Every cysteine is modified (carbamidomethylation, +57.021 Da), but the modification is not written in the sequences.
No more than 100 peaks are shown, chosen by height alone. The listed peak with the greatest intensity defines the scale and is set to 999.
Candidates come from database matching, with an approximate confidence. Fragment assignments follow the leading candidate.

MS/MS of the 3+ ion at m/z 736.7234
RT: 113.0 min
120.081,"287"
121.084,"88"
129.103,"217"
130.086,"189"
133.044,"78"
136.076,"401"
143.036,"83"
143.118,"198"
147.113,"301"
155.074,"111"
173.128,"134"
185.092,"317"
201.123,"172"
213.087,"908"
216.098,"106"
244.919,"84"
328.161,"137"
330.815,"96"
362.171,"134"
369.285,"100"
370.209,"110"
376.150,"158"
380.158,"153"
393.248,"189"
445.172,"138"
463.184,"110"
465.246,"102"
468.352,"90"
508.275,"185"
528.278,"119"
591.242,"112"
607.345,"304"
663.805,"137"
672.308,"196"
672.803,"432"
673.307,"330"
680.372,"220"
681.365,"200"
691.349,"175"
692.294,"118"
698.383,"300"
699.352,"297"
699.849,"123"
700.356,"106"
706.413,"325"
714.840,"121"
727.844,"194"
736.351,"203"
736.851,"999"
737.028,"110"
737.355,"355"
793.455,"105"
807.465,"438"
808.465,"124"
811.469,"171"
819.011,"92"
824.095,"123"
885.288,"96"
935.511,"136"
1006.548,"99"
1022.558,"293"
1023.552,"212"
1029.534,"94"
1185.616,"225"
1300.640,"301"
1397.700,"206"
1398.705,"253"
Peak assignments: 147.113 is y1 +K, 393.248 is y3 +FV, 508.275 is y4 +D, 607.345 is y5 +V, 706.413 is y6 +V, 807.465 is y7 +T, 935.511 is y8 +Q, 1022.558 is y9 +S, 1185.616 is y10 +Y, 1300.640 is y11 +D, 1397.700 is y12 +P, 699.352 is y12++, 328.161 is b3 +QAQ, 528.278 is b5 +SL, 698.383 is b7 +LG, 811.469 is b8 +I, 129.103 is y1-H2O, 130.086 is y1-NH3, 680.372 is b7-H2O, 793.455 is b8-H2O, 173.128 is int. SL-CO, 185.092 is int. PD-CO, 201.123 is int. SL, 213.087 is int. PD, 216.098 is int. QS, 362.171 is int. VDF, 376.150 is int. PDY, 463.184 is int. PDYS, 591.242 is int. PDYSQ, 120.081 is Imm-F, 136.076 is Imm-Y, 699.849 is y12++ iso1, 700.356 is y12++ iso2, 808.465 is y7 iso1, 1398.705 is y12 iso1
Likeliest peptide: QAQSLLGIPDYSQTVVDFVK, 99%
Mass error: +0.4 ppm
Matched intensity: 59%
Backbone bonds with an ion: 14 of 19
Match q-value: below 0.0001
Precursor neutral mass: 2207.148 Da

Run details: The protein sample was treated with trypsin for digestion. Run on Orbitrap Exploris 480, fragmented with HCD.